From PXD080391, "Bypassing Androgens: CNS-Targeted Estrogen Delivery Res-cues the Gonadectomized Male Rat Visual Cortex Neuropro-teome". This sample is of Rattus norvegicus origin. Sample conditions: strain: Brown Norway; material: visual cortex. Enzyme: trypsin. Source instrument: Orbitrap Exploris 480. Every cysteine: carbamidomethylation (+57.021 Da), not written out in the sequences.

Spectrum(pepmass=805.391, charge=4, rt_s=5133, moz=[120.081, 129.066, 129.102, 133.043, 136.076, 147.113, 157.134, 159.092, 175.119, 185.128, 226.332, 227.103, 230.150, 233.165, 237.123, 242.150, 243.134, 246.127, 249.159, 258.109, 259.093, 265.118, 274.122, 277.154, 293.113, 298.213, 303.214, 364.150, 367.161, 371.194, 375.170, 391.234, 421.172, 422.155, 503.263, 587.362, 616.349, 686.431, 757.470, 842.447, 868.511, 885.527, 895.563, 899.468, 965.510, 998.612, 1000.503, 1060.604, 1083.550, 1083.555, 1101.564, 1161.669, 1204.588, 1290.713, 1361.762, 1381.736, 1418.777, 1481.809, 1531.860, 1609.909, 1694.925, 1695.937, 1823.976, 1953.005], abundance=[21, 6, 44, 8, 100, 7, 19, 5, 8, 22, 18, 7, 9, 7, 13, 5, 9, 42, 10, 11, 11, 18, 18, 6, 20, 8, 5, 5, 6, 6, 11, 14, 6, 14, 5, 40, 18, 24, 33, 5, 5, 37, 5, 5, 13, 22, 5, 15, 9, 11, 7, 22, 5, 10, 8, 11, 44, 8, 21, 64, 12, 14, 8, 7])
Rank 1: ALLFSNNSQELHPDPFQAEDPFKSDPFK (uncertain, 60%)
Fragment ions: 129.10 -> y1-H2O; 185.13 -> b2; 120.08 -> immonium F; 157.13 -> a2; 391.23 -> y3; 965.51 -> y8; 298.21 -> b3; 147.11 -> y1; 277.15 -> y2-NH3
Probably co-isolated: CLTKLPEGTTYEEYLGAEYLQAVGNIRK, 4+, precursor 804.91. Ions: 274.12 -> b2; 303.21 -> y2; 375.17 -> b3; 503.26 -> b4; 587.36 -> y5; 616.35 -> b5; 686.43 -> y6; 757.47 -> y7; 842.45 -> b7; 885.53 -> y8; 899.47 -> b8; 998.61 -> y9; 1101.56 -> b10; 1161.67 -> y10; 1290.71 -> y11; 1361.76 -> y12; 1418.78 -> y13; 1531.86 -> y14; 1694.93 -> y15; 1823.98 -> y16; 1953.01 -> y17